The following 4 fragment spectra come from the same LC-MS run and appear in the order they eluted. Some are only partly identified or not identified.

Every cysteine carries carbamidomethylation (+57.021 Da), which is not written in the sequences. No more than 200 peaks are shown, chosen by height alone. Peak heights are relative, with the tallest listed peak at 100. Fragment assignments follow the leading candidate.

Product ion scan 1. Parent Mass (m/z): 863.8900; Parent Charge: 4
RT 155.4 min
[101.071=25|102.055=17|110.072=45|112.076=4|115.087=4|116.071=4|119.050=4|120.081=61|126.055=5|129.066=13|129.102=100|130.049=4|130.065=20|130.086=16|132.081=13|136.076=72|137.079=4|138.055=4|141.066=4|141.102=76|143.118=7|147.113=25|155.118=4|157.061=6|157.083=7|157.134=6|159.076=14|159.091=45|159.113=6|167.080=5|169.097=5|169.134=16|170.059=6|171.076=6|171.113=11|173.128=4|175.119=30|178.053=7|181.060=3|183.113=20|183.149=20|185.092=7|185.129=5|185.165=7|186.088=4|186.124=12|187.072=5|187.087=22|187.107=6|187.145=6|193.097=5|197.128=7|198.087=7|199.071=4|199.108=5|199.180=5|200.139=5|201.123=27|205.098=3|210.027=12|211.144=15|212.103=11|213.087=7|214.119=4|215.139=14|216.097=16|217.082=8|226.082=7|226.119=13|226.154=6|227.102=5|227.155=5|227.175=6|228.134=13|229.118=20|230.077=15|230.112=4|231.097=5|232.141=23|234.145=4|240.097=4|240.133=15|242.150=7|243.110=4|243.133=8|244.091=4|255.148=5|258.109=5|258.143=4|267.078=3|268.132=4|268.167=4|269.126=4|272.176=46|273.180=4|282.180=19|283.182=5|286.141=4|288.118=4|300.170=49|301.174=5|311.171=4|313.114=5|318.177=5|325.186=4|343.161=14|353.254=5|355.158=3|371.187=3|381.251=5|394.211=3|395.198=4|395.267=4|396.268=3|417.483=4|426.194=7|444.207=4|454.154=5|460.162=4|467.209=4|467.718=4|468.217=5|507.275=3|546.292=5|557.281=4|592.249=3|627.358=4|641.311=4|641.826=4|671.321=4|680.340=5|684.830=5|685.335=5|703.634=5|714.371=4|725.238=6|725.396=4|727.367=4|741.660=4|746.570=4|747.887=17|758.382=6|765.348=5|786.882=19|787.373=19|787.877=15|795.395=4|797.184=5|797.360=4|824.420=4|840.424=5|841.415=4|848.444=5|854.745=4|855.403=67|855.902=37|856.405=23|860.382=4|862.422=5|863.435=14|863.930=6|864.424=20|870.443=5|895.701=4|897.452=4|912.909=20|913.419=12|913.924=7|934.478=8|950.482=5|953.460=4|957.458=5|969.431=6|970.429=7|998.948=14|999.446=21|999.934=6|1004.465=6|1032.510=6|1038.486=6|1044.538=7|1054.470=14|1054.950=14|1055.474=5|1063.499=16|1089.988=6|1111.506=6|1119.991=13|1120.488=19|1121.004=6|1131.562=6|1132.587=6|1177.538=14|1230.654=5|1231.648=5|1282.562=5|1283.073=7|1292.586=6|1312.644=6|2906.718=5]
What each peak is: [(175.119, "y_1 +R"), (232.141, "y_2 +G"), (467.718, "y_7 2+"), (641.311, "y_10 2+ +PLH"), (684.830, "y_11 2+ +S"), (758.382, "y_12 2+ +F"), (786.882, "y_13 2+ +G"), (855.403, "y_14 2+ +H"), (912.909, "y_15 2+ +D"), (970.429, "y_16 2+ +D"), (998.948, "y_17 2+ +G"), (1119.991, "y_19 2+ +NQ"), (300.170, "b_2 +LW"), (969.431, "b_17 2+"), (1054.470, "y_8-NH3"), (1111.506, "y_19-NH3 2+"), (1282.562, "y_22-NH3 2+"), (272.176, "a_2"), (343.161, "internal LDN"), (444.207, "internal LDNT"), (765.348, "internal PLHWAC"), (101.071, "imm Q"), (102.055, "imm E"), (110.072, "imm H"), (120.081, "imm F"), (159.091, "imm W"), (273.180, "a_2 13C"), (301.174, "b_2 13C"), (685.335, "y_11 2+ 13C"), (855.902, "y_14 2+ 13C"), (856.405, "y_14 2+ 13C2"), (913.419, "y_15 2+ 13C"), (913.924, "y_15 2+ 13C2"), (999.446, "y_17 2+ 13C"), (1055.474, "y_8-NH3 13C"), (1120.488, "y_19 2+ 13C"), (1283.073, "y_22-NH3 2+ 13C")]
Assignment: LWLDNTENDLNQGDDHGFSPLHWACREGR (good)

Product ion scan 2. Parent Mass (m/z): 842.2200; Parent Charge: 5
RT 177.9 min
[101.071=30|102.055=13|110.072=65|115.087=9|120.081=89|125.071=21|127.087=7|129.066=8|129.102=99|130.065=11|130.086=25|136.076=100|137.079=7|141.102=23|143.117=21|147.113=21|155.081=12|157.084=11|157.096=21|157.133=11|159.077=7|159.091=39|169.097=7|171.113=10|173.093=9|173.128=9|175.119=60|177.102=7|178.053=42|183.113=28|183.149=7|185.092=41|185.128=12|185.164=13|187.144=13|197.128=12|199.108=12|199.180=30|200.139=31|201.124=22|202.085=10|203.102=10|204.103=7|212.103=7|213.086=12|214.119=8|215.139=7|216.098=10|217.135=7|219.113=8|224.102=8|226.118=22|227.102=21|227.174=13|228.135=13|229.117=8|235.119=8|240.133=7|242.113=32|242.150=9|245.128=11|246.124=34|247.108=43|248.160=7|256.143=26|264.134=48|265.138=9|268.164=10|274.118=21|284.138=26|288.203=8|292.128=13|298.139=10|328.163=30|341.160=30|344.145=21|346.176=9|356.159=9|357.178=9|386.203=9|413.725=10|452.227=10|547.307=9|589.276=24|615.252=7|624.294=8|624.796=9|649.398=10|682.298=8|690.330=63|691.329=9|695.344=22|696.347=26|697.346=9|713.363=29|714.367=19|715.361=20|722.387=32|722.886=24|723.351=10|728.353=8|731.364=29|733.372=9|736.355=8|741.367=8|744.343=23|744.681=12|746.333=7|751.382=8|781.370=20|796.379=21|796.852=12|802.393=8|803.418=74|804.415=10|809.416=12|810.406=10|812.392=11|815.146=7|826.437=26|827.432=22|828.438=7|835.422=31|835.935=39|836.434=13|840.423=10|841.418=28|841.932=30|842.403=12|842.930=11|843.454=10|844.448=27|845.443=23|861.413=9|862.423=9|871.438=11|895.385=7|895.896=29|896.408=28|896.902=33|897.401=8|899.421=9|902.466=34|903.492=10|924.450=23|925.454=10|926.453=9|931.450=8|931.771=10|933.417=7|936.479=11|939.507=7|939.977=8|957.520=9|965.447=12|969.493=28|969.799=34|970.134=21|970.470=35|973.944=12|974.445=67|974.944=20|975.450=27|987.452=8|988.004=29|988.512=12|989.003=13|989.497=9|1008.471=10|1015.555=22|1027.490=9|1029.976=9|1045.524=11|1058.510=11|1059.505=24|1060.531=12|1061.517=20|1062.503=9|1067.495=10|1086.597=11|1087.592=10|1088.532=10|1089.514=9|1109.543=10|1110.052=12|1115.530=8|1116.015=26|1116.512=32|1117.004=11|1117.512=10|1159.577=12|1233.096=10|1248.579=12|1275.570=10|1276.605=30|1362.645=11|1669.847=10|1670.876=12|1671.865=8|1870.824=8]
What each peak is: [(175.119, "y_1 +R"), (452.227, "y_3 +YN"), (589.276, "y_4 +H"), (690.330, "y_5 +T"), (803.418, "y_6 +I"), (902.466, "y_7 +V"), (1015.555, "y_8 +L"), (1086.597, "y_9 +A"), (1669.847, "y_14"), (835.422, "y_14 2+"), (988.004, "y_17 2+ +PHA"), (1045.524, "y_18 2+ +N[+0.9840]"), (1159.577, "y_20 2+ +VE"), (1233.096, "y_21 2+ +F"), (1276.605, "y_22 2+ +S"), (969.799, "y_26 3+"), (228.135, "b_2 +QV"), (386.203, "b_4 +AS"), (731.364, "b_7 +PFT"), (844.448, "b_8 +L"), (957.520, "b_9 +I"), (713.363, "b_7-H2O"), (826.437, "b_8-H2O"), (939.507, "b_9-H2O"), (101.071, "a_1"), (200.139, "a_2"), (224.102, "internal PSG-H2O"), (242.113, "internal PSG"), (328.163, "internal PFT-H2O"), (344.145, "internal IDD"), (346.176, "internal PFT"), (102.055, "imm E"), (110.072, "imm H"), (120.081, "imm F"), (136.076, "imm Y"), (137.079, "imm Y 13C"), (691.329, "y_5 13C"), (714.367, "b_7-H2O 13C"), (804.415, "y_6 13C"), (970.134, "y_26 3+ 13C"), (970.470, "y_26 3+ 13C2"), (988.512, "y_17 2+ 13C"), (1087.592, "y_9 13C")]
Assignment: QVASPFTLIIDDPSGNSFVEN[+0.9840]PHAPQKDDALVITHYNR (tentative) / QVASPFTLIIDDPSGNSFVENPHAPQ[+0.9840]KDDALVITHYNR (speculative) / QVASPFTLIIDDPSGN[+0.9840]SFVENPHAPQKDDALVITHYNR (speculative)

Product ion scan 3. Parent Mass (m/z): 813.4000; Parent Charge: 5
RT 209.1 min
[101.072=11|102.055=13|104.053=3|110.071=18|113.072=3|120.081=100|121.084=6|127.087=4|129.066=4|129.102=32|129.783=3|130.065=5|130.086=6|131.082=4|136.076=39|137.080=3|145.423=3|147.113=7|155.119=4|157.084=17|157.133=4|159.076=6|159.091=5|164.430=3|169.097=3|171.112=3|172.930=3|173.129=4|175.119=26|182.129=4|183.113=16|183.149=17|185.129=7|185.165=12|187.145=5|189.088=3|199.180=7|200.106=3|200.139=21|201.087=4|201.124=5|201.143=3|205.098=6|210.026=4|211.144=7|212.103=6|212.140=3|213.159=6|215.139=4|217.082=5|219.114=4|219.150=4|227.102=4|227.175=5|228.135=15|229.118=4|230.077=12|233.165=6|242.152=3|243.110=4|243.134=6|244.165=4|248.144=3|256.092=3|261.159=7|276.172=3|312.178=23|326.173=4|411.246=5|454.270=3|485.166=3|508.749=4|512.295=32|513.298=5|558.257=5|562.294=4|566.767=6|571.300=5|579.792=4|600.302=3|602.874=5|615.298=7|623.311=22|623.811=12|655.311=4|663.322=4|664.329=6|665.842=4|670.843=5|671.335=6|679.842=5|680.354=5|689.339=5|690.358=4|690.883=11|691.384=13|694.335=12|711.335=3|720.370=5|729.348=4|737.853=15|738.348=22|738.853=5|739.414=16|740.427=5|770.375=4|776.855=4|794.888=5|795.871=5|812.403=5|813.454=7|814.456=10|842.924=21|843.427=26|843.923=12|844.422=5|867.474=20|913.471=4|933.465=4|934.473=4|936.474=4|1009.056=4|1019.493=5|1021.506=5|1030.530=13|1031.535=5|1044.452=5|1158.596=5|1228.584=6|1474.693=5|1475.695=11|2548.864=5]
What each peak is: [(175.119, "y_1 +R"), (312.178, "y_2 +H"), (411.246, "y_3 +V"), (512.295, "y_4 +T"), (739.414, "y_6 +NI"), (867.474, "y_7 +Q"), (1030.530, "y_8 +Y"), (1158.596, "y_9 +Q"), (665.842, "y_11 2+ +GD"), (694.335, "y_12 2+ +G"), (1474.693, "y_13 +S"), (737.853, "y_13 2+"), (842.924, "y_15 2+ +PL"), (562.294, "y_15 3+"), (228.135, "b_2 +QV"), (623.311, "b_11 2+"), (679.842, "b_12 2+ +L"), (571.300, "y_9-NH3 2+"), (729.348, "y_13-NH3 2+"), (558.257, "b_5-NH3"), (1044.452, "b_9-NH3"), (1228.584, "b_11-NH3"), (670.843, "b_12-H2O 2+"), (671.335, "b_12-NH3 2+"), (720.370, "b_13-H2O 2+"), (101.072, "a_1"), (200.139, "a_2"), (131.082, "internal GT-CO"), (157.133, "internal IA-CO"), (159.076, "internal GT"), (173.129, "internal LS-CO"), (183.113, "internal LS-H2O"), (183.149, "internal PL-CO"), (185.129, "internal IA"), (185.165, "internal LV-CO"), (187.145, "internal IT-CO"), (189.088, "internal TD-CO"), (201.087, "internal AE"), (201.124, "internal LS"), (205.098, "internal FG"), (211.144, "internal PL"), (213.159, "internal LV"), (215.139, "internal IT"), (217.082, "internal TD"), (219.114, "internal FA"), (230.077, "internal GGD"), (233.165, "internal LF-CO"), (243.110, "internal QN"), (243.134, "internal EI"), (261.159, "internal LF"), (326.173, "internal N[+0.9840]PL"), (102.055, "imm E"), (110.071, "imm H"), (120.081, "imm F"), (136.076, "imm Y"), (121.084, "imm F 13C"), (137.080, "imm Y 13C"), (201.143, "a_2 13C"), (513.298, "y_4 13C"), (623.811, "b_11 2+ 13C"), (843.427, "y_15 2+ 13C"), (843.923, "y_15 2+ 13C2"), (844.422, "y_15 2+ 13C3"), (1031.535, "y_8 13C")]
Assignment: QVFAENKDEIALVLFGTDGTDN[+0.9840]PLSGGDQYQNITVHR (fair) / QVFAENKDEIALVLFGTDGTDNPLSGGDQYQNITVHR with an M+1 precursor (speculative)

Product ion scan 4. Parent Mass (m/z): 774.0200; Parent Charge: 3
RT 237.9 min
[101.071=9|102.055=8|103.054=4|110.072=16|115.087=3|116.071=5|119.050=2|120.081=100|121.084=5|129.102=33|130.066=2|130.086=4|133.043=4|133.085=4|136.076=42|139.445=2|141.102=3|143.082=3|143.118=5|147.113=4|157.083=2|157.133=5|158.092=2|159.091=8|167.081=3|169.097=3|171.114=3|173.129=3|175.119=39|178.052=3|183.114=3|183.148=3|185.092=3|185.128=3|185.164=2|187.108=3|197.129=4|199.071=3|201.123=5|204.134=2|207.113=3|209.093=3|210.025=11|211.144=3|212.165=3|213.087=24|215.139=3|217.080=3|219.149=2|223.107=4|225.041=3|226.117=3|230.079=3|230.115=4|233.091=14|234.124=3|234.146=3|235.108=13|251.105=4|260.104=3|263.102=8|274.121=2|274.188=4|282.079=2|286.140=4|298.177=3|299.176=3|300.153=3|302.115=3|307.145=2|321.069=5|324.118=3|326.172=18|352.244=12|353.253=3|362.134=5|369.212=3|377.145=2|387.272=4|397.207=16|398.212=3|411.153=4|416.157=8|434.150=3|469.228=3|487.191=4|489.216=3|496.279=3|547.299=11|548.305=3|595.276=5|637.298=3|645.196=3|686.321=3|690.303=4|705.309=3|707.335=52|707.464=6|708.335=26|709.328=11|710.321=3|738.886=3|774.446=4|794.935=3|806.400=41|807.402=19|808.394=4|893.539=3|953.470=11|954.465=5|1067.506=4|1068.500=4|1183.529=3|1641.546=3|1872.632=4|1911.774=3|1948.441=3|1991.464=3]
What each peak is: [(175.119, "y_1 +R"), (274.188, "y_2 +V"), (387.272, "y_3 +L"), (547.299, "y_4 +C"), (707.335, "y_5 +C"), (806.400, "y_6 +V"), (953.470, "y_7 +F"), (1067.506, "y_8 +N"), (251.105, "b_2 +YS"), (705.309, "b_6"), (158.092, "y_1-NH3"), (690.303, "y_5-NH3"), (233.091, "b_2-H2O"), (362.134, "b_3-H2O"), (223.107, "a_2"), (143.118, "internal AV-CO"), (157.133, "internal LA-CO"), (171.114, "internal AV"), (185.092, "internal PD-CO"), (185.128, "internal LA"), (199.071, "internal SE-H2O"), (213.087, "internal PD"), (217.080, "internal SE"), (230.079, "internal DN"), (235.108, "internal DF-CO"), (260.104, "internal VC"), (263.102, "internal DF"), (274.121, "internal CL"), (286.140, "internal AVD"), (300.153, "internal DLA"), (321.069, "internal CC"), (326.172, "internal PDL"), (377.145, "internal FDN"), (397.207, "internal PDLA"), (434.150, "internal CCL"), (496.279, "internal PDLAV"), (102.055, "imm E"), (120.081, "imm F"), (133.043, "imm C(cam)"), (136.076, "imm Y"), (121.084, "imm F 13C"), (398.212, "internal PDLA 13C"), (548.305, "y_4 13C"), (708.335, "y_5 13C"), (807.402, "y_6 13C"), (1068.500, "y_8 13C")]
Assignment: YSEPDLAVDFDNFVCCLVR with an M+1 precursor (good)

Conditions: The biological material was derived from Homo sapiens. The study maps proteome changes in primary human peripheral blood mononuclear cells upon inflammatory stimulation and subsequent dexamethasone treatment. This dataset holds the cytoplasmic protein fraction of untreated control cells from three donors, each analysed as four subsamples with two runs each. Recorded for this sample: material: peripheral blood mononuclear cells; treatment: untreated control; extract: cytoplasmic proteins; method: LC-MS/MS, Q Exactive. The digestion used trypsin. Fragmented by HCD.